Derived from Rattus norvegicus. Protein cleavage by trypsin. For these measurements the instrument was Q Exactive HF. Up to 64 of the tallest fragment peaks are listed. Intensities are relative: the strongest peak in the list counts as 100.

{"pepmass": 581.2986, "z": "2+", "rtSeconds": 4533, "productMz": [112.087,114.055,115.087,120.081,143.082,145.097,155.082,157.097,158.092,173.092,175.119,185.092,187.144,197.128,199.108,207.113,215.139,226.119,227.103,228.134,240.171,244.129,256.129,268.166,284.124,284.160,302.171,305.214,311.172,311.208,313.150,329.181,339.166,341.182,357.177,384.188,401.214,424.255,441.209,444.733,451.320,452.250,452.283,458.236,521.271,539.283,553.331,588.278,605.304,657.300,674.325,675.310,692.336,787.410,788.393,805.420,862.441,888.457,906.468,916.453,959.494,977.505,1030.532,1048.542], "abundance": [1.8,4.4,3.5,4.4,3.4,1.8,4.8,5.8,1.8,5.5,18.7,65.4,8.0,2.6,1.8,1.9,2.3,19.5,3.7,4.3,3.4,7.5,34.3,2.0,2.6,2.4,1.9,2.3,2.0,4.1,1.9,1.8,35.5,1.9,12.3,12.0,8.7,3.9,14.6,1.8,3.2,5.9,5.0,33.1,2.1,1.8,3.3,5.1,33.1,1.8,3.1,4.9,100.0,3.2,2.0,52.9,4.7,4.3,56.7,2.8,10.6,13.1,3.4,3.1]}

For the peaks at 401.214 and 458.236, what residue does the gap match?
Observed 57.022, residue mass 57.021, matched to glycine (G).

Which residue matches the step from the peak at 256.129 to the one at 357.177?
It works out to 101.048, which fits threonine (T) (residue mass 101.048).

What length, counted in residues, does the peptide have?
11 residues long.

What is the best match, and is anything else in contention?
(+42.01)-AAATLSFGPER
ID confidence: almost certain, 99%
Also possible: -

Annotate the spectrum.
R-NH3 immonium = 112.087 | b1 = 114.055 | internal AA-CO = 115.087 | F immonium = 120.081 | internal AA = 143.082 | internal AT-CO = 145.097 | internal GP = 155.082 | a2 = 157.097 | y1-NH3 = 158.092 | internal AT = 173.092 | y1 = 175.119 | b2 = 185.092 | internal TL-CO = 187.144 | internal TL-H2O = 197.128 | internal PE-CO = 199.108 | internal TL = 215.139 | internal AAT-H2O = 226.119 | internal PE = 227.103 | a3 = 228.134 | internal AAT = 244.129 | b3 = 256.129 | internal GPE = 284.124 | internal TLS-H2O = 284.160 | internal TLS = 302.171 | a4 = 329.181 | b4-H2O = 339.166 | b4 = 357.177 | y3-NH3 = 384.188 | y3 = 401.214 | y4-NH3 = 441.209 | y8-H2O^2 = 444.733 | b5-H2O = 452.250 | y4 = 458.236 | b6-H2O = 539.283 | y5-NH3 = 588.278 | y5 = 605.304 | y6-H2O = 674.325 | y6-NH3 = 675.310 | y6 = 692.336 | y7-H2O = 787.410 | y7-NH3 = 788.393 | y7 = 805.420 | y8-H2O = 888.457 | y8 = 906.468 | y9-H2O = 959.494 | y9 = 977.505 | y10-H2O = 1030.532 | y10 = 1048.542

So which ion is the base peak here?
The annotation at m/z 692.336 is y6, which stands for the last 6 residues (SFGPER), charge 1+.

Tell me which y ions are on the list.
y1, y3, y4, y5, y6, y7, y8, y9 and y10.